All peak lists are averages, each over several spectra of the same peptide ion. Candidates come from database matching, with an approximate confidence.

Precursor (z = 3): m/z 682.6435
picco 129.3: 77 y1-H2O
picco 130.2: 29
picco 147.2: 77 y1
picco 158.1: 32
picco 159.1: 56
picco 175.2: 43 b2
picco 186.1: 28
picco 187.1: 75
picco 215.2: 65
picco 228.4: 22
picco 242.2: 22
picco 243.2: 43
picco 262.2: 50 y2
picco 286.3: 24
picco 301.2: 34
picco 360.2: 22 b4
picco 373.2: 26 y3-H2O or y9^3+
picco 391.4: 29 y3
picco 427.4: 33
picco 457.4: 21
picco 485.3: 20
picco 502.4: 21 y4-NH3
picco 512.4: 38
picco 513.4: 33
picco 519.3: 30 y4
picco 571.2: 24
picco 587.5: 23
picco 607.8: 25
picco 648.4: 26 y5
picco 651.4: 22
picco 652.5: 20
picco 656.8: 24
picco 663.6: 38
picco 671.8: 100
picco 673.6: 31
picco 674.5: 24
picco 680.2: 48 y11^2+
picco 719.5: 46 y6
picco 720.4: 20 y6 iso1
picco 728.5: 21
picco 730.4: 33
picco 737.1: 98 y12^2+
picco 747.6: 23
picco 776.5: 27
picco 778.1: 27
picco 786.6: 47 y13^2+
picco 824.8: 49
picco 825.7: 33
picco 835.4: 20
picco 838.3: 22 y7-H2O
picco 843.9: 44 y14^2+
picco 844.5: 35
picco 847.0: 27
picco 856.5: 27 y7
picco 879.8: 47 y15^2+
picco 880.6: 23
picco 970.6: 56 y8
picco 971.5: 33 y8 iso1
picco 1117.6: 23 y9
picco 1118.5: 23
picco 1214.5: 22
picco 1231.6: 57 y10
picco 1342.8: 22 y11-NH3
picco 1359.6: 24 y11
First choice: SSNADVLQNFNHAEQEDK, almost certain
Modifications: none; Molecular formula: C84H128N26O34; Bond coverage: 16 of 17

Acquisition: Species sampled: Zea mays. Fragmentation: HCD. Fragment tolerance: 0.5 m/z.